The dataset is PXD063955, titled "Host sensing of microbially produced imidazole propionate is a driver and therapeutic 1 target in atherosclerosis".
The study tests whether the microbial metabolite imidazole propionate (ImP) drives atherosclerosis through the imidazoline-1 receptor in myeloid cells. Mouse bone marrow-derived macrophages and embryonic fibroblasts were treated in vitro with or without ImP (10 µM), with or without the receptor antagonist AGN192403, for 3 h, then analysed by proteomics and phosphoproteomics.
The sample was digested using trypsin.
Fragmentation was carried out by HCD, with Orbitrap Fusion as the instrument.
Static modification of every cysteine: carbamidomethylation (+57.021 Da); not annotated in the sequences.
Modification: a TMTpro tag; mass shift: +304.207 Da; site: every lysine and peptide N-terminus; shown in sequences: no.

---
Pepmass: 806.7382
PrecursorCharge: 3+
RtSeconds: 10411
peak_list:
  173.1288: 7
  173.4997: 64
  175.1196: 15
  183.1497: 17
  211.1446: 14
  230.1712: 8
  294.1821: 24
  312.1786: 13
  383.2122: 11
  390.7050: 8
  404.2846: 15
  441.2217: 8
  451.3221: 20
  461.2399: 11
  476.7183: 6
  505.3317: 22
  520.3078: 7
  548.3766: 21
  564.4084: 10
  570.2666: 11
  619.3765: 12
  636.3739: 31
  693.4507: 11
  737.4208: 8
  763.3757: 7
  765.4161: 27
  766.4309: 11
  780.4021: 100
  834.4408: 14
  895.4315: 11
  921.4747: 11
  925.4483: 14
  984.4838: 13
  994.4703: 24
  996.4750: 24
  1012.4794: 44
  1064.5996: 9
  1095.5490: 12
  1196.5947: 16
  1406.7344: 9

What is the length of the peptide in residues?
Length: 18 residues.

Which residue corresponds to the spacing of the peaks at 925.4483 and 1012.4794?
The residue mass of serine (S) is 87.0320, which matches the gap of 87.0311.

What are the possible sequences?
VTMECSPLTVTDPIEEHR (very strong)

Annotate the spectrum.
y1 175.1196, internal PL-CO 183.1497, internal PL 211.1446, y2 312.1786, y6++ 390.7050, b1 404.2846, y3 441.2217, b2 505.3317, y4 570.2666, b3 636.3739, a4 737.4208, y6-NH3 763.3757, b4 765.4161, y6 780.4021, y7 895.4315, b5 925.4483, a6 984.4838, b6-H2O 994.4703, y8 996.4750, b6 1012.4794, y9 1095.5490, y10 1196.5947, y12 1406.7344

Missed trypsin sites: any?
No site was missed.

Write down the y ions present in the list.
y1, y2, y3, y4, y6, y7, y8, y9, y10 and y12.

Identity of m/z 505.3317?
For m/z 505.3317, the assignment is b2: the first 2 residues (VT), charge 1+.

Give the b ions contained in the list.
b1, b2, b3, b4, b5 and b6.